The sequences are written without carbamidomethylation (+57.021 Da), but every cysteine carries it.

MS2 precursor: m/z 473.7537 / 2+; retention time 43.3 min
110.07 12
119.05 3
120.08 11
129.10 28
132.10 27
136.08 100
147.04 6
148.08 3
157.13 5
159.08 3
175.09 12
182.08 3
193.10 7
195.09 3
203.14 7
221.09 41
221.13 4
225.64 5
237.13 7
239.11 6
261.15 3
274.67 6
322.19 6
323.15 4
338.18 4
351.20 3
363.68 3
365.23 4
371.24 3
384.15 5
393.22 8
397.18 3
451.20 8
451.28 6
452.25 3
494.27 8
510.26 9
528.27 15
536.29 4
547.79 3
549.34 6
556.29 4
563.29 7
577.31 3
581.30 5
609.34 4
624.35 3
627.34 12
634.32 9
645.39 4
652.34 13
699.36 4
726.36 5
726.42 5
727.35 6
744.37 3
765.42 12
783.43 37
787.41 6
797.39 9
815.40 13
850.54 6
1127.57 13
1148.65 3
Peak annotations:
ion	m/z
y1	132.10
y2	203.14
y5	528.27
y6	627.34
y7	726.42
y8	783.43
b2	221.09
b5	556.29
b7	744.37
b8	815.40
y5-H2O	510.26
y6-H2O	609.34
y8-H2O	765.42
b7-H2O	726.36
b7-H2O 2+	363.68
b8-H2O	797.39
a2	193.10
a8	787.41
int. SA	159.08
int. VH	237.13
int. HT	239.11
int. VHT	338.18
int. GVVH	393.22
int. HTSA	397.18
immonium H	110.07
immonium Y	136.08
Peptide: YGVVHTSAL (0.99)
Chemical formula: C43H67N11O13
Calculated mass: 945.4920 Da
Share of listed intensity explained: 61%
Backbone bonds with an ion: 7 of 8
Source protein: RAB11-binding protein RELCH (RELCH, Q9P260)
Location: 971-979
Order not shown by the fragments: T6-S7

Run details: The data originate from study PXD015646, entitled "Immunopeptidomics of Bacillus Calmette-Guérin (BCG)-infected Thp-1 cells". Sample details: organism: Homo sapiens infected with Mycobacterium bovis BCG; strain: THP-1; material: macrophage-like cells (PMA-differentiated); treatment: infection with BCG-GFP; extract: HLA class I-bound peptides (W6/32 immunoprecipitation); fraction: pooled even HPLC fractions. The peptides were measured without protease digestion. Instrument of acquisition: Orbitrap Fusion Lumos.